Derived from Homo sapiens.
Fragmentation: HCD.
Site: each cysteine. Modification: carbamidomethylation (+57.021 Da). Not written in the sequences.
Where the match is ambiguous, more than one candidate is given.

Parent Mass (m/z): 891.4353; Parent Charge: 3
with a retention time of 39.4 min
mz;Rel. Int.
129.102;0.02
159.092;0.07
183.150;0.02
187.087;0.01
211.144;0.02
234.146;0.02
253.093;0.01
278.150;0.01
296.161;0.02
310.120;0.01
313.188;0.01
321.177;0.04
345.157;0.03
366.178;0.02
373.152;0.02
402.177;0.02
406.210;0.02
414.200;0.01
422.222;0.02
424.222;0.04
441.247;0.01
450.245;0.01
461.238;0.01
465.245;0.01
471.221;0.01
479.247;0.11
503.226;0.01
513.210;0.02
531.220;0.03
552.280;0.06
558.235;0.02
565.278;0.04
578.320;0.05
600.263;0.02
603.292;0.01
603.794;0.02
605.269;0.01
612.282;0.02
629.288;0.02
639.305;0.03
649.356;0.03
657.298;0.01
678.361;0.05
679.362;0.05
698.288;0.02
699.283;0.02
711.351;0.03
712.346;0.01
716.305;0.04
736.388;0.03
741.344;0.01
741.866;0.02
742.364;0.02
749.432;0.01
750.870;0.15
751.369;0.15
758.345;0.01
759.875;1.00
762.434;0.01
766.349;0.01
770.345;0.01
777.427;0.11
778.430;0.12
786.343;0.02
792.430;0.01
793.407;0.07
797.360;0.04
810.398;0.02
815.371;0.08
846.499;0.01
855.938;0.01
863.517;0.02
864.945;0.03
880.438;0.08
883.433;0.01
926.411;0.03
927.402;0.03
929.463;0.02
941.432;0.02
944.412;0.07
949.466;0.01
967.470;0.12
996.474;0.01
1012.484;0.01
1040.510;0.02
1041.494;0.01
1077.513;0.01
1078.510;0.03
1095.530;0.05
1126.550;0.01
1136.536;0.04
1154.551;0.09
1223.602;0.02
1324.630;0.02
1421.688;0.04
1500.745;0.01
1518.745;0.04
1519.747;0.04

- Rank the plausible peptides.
  1. SAWGEGQVEPLPPTQQSSGSAVGTSSK	99%

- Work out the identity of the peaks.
  y1-H2O (129.102); imm W (159.092); internal PL-CO (183.150); internal PL (211.144); y2 (234.146); internal PPT-H2O (278.150); internal PPT (296.161); y3 (321.177); b3 (345.157); internal WGE (373.152); b4 (402.177); internal EGQV (414.200); y4 (422.222); internal PPTQ (424.222); y5-H2O (461.238); y5 (479.247); a5 (503.226); b5-H2O (513.210); b5 (531.220); internal PPTQQ (552.280); y6 (578.320); y13-H2O 2+ (603.292); y13-H2O 2+ isotope (603.794); internal PTQQSS (629.288); y7 (649.356); b7-H2O (698.288); y15 2+ (711.351); b7 (716.305); y8 (736.388); y16-H2O 2+ (750.870); y16-NH3 2+ (751.369); y16 2+ (759.875); y9 (793.407); b8-H2O (797.360); b8 (815.371); y18-H2O 2+ (855.938); y18 2+ (864.945); y10 (880.438); b9-H2O (926.411); y19 2+ (929.463); b9 (944.412); y11-H2O (949.466); y11 (967.470); y12-H2O (1077.513); y12-NH3 (1078.510); y12 (1095.530); a11 (1126.550); b11-H2O (1136.536); b11 (1154.551); y14 (1324.630); y15 (1421.688); y16-H2O (1500.745); y16 (1518.745); y16 isotope (1519.747)

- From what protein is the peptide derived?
  Prostacyclin receptor (PTGIR, P43119), residues 350 to 376.